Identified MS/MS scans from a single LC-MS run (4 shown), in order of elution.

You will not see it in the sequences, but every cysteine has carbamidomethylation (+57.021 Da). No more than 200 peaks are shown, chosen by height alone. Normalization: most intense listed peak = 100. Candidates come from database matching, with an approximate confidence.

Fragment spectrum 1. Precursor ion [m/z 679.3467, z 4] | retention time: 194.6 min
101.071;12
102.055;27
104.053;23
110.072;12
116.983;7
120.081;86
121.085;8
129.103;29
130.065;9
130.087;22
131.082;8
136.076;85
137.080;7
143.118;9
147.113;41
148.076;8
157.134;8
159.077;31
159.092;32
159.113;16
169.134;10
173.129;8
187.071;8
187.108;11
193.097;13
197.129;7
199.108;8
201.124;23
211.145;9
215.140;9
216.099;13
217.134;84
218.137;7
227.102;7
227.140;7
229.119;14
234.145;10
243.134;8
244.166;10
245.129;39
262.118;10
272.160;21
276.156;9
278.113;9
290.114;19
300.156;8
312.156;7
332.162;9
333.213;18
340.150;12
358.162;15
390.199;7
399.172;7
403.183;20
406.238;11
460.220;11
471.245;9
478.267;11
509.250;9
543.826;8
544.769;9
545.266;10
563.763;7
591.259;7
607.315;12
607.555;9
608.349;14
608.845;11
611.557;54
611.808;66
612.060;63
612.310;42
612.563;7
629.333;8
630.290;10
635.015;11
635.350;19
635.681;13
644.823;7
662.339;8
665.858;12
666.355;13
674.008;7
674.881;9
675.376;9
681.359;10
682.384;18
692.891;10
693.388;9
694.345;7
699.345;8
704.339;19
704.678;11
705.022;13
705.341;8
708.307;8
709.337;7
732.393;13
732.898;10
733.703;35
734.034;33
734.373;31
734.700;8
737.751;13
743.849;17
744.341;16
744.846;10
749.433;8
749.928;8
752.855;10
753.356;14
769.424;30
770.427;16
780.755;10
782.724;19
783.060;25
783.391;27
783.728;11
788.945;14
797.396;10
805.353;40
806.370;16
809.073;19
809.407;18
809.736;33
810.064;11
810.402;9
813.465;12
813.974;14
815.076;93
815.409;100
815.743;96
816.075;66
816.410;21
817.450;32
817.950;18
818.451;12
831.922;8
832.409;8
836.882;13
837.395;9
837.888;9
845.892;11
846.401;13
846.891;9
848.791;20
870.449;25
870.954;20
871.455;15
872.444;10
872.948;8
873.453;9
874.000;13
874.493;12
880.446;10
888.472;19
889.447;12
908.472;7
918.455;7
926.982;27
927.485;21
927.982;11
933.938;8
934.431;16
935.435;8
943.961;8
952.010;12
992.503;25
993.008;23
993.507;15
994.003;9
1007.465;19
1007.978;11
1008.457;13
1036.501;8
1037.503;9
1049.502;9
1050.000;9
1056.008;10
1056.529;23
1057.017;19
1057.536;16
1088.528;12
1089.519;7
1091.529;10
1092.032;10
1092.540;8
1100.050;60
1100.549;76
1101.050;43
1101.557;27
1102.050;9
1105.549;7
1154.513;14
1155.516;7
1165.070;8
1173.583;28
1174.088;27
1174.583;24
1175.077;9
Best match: TGIPFSQMIFFDDERRNIVDVSK (near certain)
Annotation: 815.41 (y(20)^3+ isotope), 815.74 (y(20)^3+ 2nd isotope), 815.08 (y(20)^3+), 120.08 (immonium F), 1100.55 (y(18)^2+ isotope), 816.08 (y(20)^3+ 3rd isotope), 611.81 (y(20)^4+ isotope), 612.06 (y(20)^4+ 2nd isotope), 1100.05 (y(18)^2+), 611.56 (y(20)^4+), 1101.05 (y(18)^2+ 2nd isotope), 612.31 (y(20)^4+ 3rd isotope), 147.11 (y(1)), 733.70 (y(18)^3+), 734.03 (y(18)^3+ isotope), 159.08 (b(2)), 734.37 (y(18)^3+ 2nd isotope), 129.10 (y(1)-H2O), 1173.58 (y(19)^2+), 1174.09 (y(19)^2+ isotope), 926.98 (y(15)^2+), 102.06 (immonium E), 1101.56 (y(18)^2+ 3rd isotope), 783.39 (y(19)^3+ 2nd isotope), 783.06 (y(19)^3+ isotope), 992.50 (y(16)^2+), 1174.58 (y(19)^2+ 2nd isotope), 1056.53 (y(17)^2+), 104.05 (immonium M), 993.01 (y(16)^2+ isotope), 130.09 (y(1)-NH3), 927.49 (y(15)^2+ isotope), 272.16 (b(3)), 782.72 (y(19)^3+), 333.21 (y(3)), 993.51 (y(16)^2+ 2nd isotope), 608.35 (y(10)^2+), 666.36 (y(11)^2+ isotope), 101.07 (immonium Q), 665.86 (y(11)^2+), 783.73 (y(19)^3+ 3rd isotope), 608.85 (y(10)^2+ isotope), 927.98 (y(15)^2+ 2nd isotope), 460.22 (int. PFSQ), 1092.03 (y(18)-NH3^2+ isotope), 234.15 (y(2)), 244.17 (a(3)), 1091.53 (y(18)-NH3^2+), 332.16 (int. PFS), 1175.08 (y(19)^2+ 3rd isotope), 994.00 (y(16)^2+ 3rd isotope), 543.83 (y(9)^2+), 1092.54 (y(18)-NH3^2+ 2nd isotope), 121.09 (immonium F isotope), 131.08 (a(2)), 1165.07 (y(19)-NH3^2+), 591.26 (int. PFSQM), 1105.55 (b(10)-NH3)

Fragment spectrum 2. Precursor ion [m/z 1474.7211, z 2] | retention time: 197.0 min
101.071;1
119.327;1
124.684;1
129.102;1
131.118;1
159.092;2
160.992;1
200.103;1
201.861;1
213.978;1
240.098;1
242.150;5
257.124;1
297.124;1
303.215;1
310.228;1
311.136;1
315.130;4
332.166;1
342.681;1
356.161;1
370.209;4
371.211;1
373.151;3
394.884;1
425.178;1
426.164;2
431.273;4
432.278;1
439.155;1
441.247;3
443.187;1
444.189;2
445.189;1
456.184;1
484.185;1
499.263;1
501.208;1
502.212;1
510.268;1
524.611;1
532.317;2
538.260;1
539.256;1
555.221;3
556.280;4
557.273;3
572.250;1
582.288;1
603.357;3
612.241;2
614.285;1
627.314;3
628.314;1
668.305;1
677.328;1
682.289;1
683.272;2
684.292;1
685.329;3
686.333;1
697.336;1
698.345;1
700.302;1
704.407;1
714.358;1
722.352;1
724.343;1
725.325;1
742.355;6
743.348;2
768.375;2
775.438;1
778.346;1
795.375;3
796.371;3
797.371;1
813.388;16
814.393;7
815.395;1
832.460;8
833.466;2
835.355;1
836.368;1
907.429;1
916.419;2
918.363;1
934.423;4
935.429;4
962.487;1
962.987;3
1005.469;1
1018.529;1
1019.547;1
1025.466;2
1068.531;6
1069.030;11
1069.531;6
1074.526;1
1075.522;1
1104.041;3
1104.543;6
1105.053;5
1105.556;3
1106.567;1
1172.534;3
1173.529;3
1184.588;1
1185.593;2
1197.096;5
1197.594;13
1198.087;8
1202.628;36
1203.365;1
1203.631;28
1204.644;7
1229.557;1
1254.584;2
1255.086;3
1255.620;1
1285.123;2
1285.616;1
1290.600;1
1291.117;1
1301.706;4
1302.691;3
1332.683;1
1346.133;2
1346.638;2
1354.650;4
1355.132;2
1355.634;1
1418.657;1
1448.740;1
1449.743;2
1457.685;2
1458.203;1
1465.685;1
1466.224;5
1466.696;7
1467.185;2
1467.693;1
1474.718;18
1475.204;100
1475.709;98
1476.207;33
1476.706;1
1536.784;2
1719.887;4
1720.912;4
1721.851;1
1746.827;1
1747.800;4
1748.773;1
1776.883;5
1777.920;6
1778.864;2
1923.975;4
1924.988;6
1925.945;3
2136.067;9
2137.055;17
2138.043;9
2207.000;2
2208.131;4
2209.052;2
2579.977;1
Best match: LQQADWAPDFGPSSFVPSWGATATGARK (near certain)
Annotation: 1202.63 (y(12)), 1203.63 (y(12) isotope), 1474.72 (precursor^2+), 2137.06 (y(21) isotope), 813.39 (b(7)), 1069.03 (y(21)^2+ isotope), 2138.04 (y(21) 2nd isotope), 2136.07 (y(21)), 832.46 (y(9)), 814.39 (b(7) isotope), 1204.64 (y(12) 2nd isotope), 1924.99 (y(19) isotope), 742.36 (b(6)), 1069.53 (y(21)^2+ 2nd isotope), 1104.54 (y(22)^2+ isotope), 1068.53 (y(21)^2+), 1776.88 (y(18)), 1466.22 (precursor-NH3^2+), 1105.05 (y(22)^2+ 2nd isotope), 1197.10 (y(23)^2+), 242.15 (b(2)), 315.13 (int. QAD), 1923.98 (y(19)), 1719.89 (y(17)), 1301.71 (y(13)), 370.21 (b(3)), 431.27 (y(4)), 556.28 (b(5)), 796.37 (b(7)-NH3), 1172.53 (b(10)), 1173.53 (b(10) isotope), 1105.56 (y(22)^2+ 3rd isotope), 1255.09 (y(24)^2+ isotope), 441.25 (b(4)), 373.15 (int. ADW), 795.38 (b(7)-H2O), 603.36 (y(6)), 1104.04 (y(22)^2+), 444.19 (int. ADWA), 833.47 (y(9) isotope), 1185.59 (y(12)-NH3), 532.32 (y(5)), 1025.47 (b(9)), 159.09 (immonium W), 1254.58 (y(24)^2+), 539.26 (b(5)-NH3), 724.34 (b(6)-H2O), 815.40 (b(7) 2nd isotope), 1746.83 (b(16)), 371.21 (b(3) isotope), 538.26 (b(5)-H2O), 714.36 (a(6)), 443.19 (int. QQAD), 1448.74 (y(14)), 1018.53 (y(10)), 962.49 (y(19)^2+), 704.41 (y(7)), 257.12 (int. QQ), 501.21 (int. QADW), 797.37 (b(7)-NH3 isotope), 1229.56 (b(11)), 775.44 (y(8)), 303.22 (y(2)), 725.33 (b(6)-NH3), 129.10 (y(1)-H2O), 101.07 (immonium Q), 445.19 (int. ADWA isotope), 502.21 (int. QADW isotope), 432.28 (y(4) isotope), 200.10 (int. QA)

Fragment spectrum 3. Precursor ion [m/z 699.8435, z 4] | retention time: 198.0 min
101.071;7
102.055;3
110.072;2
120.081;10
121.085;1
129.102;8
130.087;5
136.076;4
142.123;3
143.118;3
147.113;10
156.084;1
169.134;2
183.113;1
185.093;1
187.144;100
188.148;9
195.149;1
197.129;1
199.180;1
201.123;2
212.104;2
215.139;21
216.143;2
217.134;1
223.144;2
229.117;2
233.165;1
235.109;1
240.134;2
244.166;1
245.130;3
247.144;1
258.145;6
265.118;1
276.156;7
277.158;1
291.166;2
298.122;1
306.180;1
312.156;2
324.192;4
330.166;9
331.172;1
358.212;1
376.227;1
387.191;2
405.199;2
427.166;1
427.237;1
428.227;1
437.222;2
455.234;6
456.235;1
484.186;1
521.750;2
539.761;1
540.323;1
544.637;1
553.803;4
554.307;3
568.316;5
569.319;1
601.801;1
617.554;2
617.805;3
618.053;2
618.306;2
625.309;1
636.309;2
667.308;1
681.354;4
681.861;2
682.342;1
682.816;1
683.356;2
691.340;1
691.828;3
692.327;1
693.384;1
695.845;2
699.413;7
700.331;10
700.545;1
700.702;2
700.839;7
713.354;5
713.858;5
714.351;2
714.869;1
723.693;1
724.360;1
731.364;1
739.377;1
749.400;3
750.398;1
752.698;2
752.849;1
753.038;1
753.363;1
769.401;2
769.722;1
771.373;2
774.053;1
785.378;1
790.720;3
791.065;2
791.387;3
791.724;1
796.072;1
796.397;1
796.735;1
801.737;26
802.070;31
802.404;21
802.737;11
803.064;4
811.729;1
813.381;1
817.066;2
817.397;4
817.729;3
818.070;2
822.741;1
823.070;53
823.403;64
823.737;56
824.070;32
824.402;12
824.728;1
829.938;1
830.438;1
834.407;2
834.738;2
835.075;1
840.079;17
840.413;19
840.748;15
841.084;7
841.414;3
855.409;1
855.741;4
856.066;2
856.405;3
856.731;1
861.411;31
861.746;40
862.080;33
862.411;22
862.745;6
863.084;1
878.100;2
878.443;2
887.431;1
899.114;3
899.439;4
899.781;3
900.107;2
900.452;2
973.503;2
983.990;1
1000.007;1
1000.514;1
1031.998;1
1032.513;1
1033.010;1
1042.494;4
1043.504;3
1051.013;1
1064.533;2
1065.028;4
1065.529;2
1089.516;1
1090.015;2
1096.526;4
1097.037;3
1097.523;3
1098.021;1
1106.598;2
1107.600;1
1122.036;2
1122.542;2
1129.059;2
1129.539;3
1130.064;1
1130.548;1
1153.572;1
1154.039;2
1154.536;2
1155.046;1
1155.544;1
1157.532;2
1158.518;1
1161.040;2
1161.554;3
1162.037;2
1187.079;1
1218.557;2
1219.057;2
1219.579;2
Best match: TLDPNSPRDFIDSFLIRM[Oxidation]QEEEK (very likely)
Annotation: 187.14 (a(2)), 823.40 (y(20)^3+ isotope), 823.74 (y(20)^3+ 2nd isotope), 823.07 (y(20)^3+), 861.75 (y(21)^3+ isotope), 862.08 (y(21)^3+ 2nd isotope), 824.07 (y(20)^3+ 3rd isotope), 861.41 (y(21)^3+), 862.41 (y(21)^3+ 3rd isotope), 215.14 (b(2)), 120.08 (immonium F), 147.11 (y(1)), 330.17 (b(3)), 188.15 (a(2) isotope), 129.10 (y(1)-H2O), 101.07 (immonium Q), 276.16 (y(2)), 455.23 (int. NSPR), 258.15 (y(2)-H2O), 713.35 (y(11)^2+), 130.09 (y(1)-NH3), 713.86 (y(11)^2+ isotope), 681.35 (y(11)-CH4SO^2+), 899.11 (y(22)^3+), 102.06 (immonium E), 617.81 (y(20)^4+ isotope), 790.72 (y(19)^3+), 229.12 (int. LD), 201.12 (int. LD-CO), 617.55 (y(20)^4+), 618.05 (y(20)^4+ 2nd isotope), 387.19 (y(3)-H2O), 216.14 (b(2) isotope), 312.16 (b(3)-H2O), 681.86 (y(11)-CH4SO^2+ isotope), 212.10 (int. PN), 405.20 (y(3)), 752.70 (y(18)^3+), 618.31 (y(20)^4+ 3rd isotope), 753.04 (y(18)^3+ isotope), 197.13 (b(2)-H2O), 331.17 (b(3) isotope), 121.09 (immonium F isotope), 185.09 (int. SP), 723.69 (y(17)^3+), 235.11 (int. SF), 691.34 (y(16)^3+), 277.16 (y(2) isotope), 456.24 (int. NSPR isotope), 539.76 (y(8)^2+)

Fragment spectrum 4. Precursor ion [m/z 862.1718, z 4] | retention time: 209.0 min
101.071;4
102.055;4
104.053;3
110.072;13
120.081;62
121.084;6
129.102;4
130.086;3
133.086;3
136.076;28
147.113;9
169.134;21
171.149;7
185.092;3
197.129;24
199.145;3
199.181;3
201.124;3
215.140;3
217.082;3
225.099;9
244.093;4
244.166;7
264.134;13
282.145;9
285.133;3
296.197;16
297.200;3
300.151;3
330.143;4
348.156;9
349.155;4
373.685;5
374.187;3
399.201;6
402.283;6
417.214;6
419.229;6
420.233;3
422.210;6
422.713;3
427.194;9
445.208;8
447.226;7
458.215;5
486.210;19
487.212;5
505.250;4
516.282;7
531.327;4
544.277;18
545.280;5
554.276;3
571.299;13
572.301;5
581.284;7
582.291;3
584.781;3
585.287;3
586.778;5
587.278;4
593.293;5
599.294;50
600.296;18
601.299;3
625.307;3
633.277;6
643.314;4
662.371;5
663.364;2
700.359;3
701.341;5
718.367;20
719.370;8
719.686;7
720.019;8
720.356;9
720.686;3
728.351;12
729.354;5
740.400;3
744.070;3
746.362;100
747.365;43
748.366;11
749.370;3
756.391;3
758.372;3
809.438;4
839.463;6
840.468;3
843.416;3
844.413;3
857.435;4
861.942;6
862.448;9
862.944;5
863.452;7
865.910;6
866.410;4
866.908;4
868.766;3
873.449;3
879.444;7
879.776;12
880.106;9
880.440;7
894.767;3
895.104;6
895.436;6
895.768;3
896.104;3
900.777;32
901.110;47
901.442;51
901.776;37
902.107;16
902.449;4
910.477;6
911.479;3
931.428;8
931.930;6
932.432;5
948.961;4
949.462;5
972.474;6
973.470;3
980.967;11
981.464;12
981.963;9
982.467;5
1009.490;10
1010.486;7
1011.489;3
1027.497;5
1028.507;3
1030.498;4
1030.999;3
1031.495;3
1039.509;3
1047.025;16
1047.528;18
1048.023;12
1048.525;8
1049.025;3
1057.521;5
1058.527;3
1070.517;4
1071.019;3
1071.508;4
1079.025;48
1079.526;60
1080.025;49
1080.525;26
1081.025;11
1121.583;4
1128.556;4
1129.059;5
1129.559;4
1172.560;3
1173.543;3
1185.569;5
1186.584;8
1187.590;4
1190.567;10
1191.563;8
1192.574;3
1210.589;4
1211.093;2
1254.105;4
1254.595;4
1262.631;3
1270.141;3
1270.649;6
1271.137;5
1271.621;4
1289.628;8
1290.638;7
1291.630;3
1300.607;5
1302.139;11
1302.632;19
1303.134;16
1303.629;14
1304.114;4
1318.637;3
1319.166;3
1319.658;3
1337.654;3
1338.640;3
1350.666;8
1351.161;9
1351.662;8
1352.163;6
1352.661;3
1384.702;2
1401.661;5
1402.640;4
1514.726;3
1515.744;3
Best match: HSGGFIFPPSYVPVVMSELTDQM[Oxidation]TFMERVK (near certain)
Annotation: 746.36 (b(7)), 120.08 (immonium F), 1079.53 (y(18)^2+ isotope), 901.44 (y(23)^3+ 2nd isotope), 599.29 (b(6)), 1080.03 (y(18)^2+ 2nd isotope), 1079.03 (y(18)^2+), 901.11 (y(23)^3+ isotope), 747.37 (b(7) isotope), 901.78 (y(23)^3+ 3rd isotope), 900.78 (y(23)^3+), 136.08 (immonium Y), 1080.53 (y(18)^2+ 3rd isotope), 197.13 (int. VP), 169.13 (int. VP-CO), 718.37 (a(7)), 486.21 (b(5)), 1302.63 (y(22)^2+ isotope), 600.30 (b(6) isotope), 544.28 (int. PPSYV), 1047.53 (y(18)-CH4SO^2+ isotope), 296.20 (int. VPV), 1303.13 (y(22)^2+ 2nd isotope), 1047.03 (y(18)-CH4SO^2+), 1303.63 (y(22)^2+ 3rd isotope), 571.30 (a(6)), 264.13 (int. PPS-H2O), 110.07 (immonium H), 728.35 (b(7)-H2O), 981.46 (y(16)^2+ isotope), 1048.02 (y(18)-CH4SO^2+ 2nd isotope), 748.37 (b(7) 2nd isotope), 980.97 (y(16)^2+), 1302.14 (y(22)^2+), 1190.57 (b(11)), 1009.49 (b(10)-H2O), 348.16 (int. PSY), 720.36 (y(18)^3+ 2nd isotope), 282.15 (int. PPS), 1351.16 (y(23)^2+ isotope), 981.96 (y(16)^2+ 2nd isotope), 225.10 (b(2)), 147.11 (y(1)), 719.37 (a(7) isotope), 931.43 (y(15)^2+), 1289.63 (b(12)), 1350.67 (y(23)^2+), 1351.66 (y(23)^2+ 2nd isotope), 1191.56 (b(11) isotope), 445.21 (int. PPSY), 1048.53 (y(18)-CH4SO^2+ 3rd isotope), 720.02 (y(18)^3+ isotope), 1010.49 (b(10)-H2O isotope), 447.23 (y(7)-NH3^2+), 171.15 (int. VV-CO), 719.69 (y(18)^3+), 1290.64 (b(12) isotope), 581.28 (b(6)-H2O), 931.93 (y(15)^2+ isotope), 865.91 (y(14)^2+), 1352.16 (y(23)^2+ 3rd isotope), 422.21 (b(8)^2+), 121.08 (immonium F isotope), 910.48 (y(7)), 417.21 (int. VVMS), 402.28 (y(3)), 1270.65 (y(22)-CH4SO^2+ isotope), 545.28 (int. PPSYV isotope), 949.46 (y(16)-CH4SO^2+ isotope), 932.43 (y(15)^2+ 2nd isotope), 1401.66 (y(11)), 662.37 (y(5)), 729.35 (b(7)-H2O isotope), 982.47 (y(16)^2+ 3rd isotope), 1057.52 (y(8)), 1129.06 (y(19)^2+ isotope), 1027.50 (b(10)), 458.22 (a(5)), 593.29 (y(9)^2+), 1185.57 (y(9)), 1300.61 (y(10)), 586.78 (b(11)-H2O^2+), 572.30 (a(6) isotope), 487.21 (b(5) isotope), 373.69 (b(7)^2+), 1121.58 (y(9)-CH4SO), 587.28 (b(11)-H2O^2+ isotope), 643.31 (int. PVVMSE), 1070.52 (y(18)-NH3^2+), 129.10 (y(1)-H2O), 1129.56 (y(19)^2+ 2nd isotope), 101.07 (immonium Q), 330.14 (int. PSY-H2O), 948.96 (y(16)-CH4SO^2+), 1030.50 (y(17)^2+), 102.06 (immonium E), 1271.62 (b(12)-H2O), 809.44 (y(6)), 866.41 (y(14)^2+ isotope), 244.09 (int. DQ), 866.91 (y(14)^2+ 2nd isotope), 505.25 (b(10)-H2O^2+), 1128.56 (y(19)^2+), 531.33 (y(4)), 422.71 (b(8)^2+ isotope), 843.42 (b(8)), 104.05 (immonium M), 217.08 (int. SE), 185.09 (int. PS), 1058.53 (y(8) isotope), 601.30 (b(6) 2nd isotope), 1270.14 (y(22)-CH4SO^2+), 1337.65 (y(11)-CH4SO), 1028.51 (b(10) isotope), 1031.00 (y(17)^2+ isotope), 1192.57 (b(11) 2nd isotope), 199.15 (int. VV), 749.37 (b(7) 3rd isotope), 1039.51 (y(8)-H2O), 1011.49 (b(10)-H2O 2nd isotope), 1172.56 (b(11)-H2O), 215.14 (int. LT), 130.09 (y(1)-NH3), 844.41 (b(8) isotope), 584.78 (y(9)-NH3^2+), 1031.50 (y(17)^2+ 2nd isotope), 297.20 (int. VPV isotope), 1071.02 (y(18)-NH3^2+ isotope), 720.69 (y(18)^3+ 3rd isotope), 1514.73 (y(12)), 582.29 (b(6)-H2O isotope), 300.15 (b(6)^2+), 585.29 (y(9)-NH3^2+ isotope), 374.19 (b(7)^2+ isotope), 911.48 (y(7) isotope), 1291.63 (b(12) 2nd isotope)

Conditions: The biological material was derived from Homo sapiens. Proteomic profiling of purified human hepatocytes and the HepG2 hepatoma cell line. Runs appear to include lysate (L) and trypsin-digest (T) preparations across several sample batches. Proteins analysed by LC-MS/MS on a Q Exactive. Recorded for this sample: method: Q Exactive, LC-MS/MS. The protein sample was treated with trypsin for digestion. The method of fragmentation was HCD.